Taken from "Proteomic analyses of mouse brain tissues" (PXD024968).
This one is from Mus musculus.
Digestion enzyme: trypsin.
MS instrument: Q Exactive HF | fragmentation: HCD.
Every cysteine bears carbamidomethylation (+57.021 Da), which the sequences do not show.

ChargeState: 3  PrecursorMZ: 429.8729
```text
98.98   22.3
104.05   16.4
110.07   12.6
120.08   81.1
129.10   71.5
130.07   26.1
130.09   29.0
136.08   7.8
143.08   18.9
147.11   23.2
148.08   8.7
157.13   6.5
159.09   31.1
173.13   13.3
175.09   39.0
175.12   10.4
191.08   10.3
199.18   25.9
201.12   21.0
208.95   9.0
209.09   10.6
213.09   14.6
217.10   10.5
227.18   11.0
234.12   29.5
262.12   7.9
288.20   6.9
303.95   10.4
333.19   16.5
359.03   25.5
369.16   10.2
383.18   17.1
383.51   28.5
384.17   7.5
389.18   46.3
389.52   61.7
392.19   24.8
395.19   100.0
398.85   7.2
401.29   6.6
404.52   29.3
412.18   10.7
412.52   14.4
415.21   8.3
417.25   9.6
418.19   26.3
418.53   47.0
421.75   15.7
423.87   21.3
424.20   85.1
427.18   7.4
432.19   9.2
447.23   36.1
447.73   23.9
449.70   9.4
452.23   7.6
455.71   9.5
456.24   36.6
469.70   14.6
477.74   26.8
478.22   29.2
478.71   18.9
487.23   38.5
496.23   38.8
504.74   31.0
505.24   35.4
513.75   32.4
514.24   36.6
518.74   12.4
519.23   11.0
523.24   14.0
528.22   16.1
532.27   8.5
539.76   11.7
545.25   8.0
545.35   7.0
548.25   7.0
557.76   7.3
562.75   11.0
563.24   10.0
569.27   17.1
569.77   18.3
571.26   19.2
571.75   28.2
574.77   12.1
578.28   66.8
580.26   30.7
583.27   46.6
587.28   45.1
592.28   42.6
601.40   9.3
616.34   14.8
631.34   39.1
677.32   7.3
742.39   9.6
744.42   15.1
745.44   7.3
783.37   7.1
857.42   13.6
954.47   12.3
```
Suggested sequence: NFDKVLAEWK + a calcium ion in place of two protons (+37.947 Da) (site open)
Confidence: 90%
Observed mass: 1286.597 Da
Peak assignments:
120.08  immonium F
129.10  y(1)-H2O
130.09  y(1)-NH3
147.11  y(1)
159.09  immonium W
234.12  a(2)
262.12  b(2)
333.19  y(2)
383.18  y(6)-H2O(2+)
392.19  y(6)(2+)
423.87  precursor-H2O(3+)
424.20  precursor-NH3(3+)
447.23  y(7)-H2O(2+)
447.73  y(7)-NH3(2+)
456.24  y(7)(2+)
469.70  b(8)-NH3(2+)
478.22  b(8)(2+)
487.23  b(4)-H2O
504.74  y(8)-H2O(2+)
505.24  b(4)
513.75  y(8)(2+)
562.75  b(9)-NH3(2+)
571.26  b(9)(2+)
578.28  y(9)-H2O(2+)
587.28  y(9)(2+)
783.37  y(6)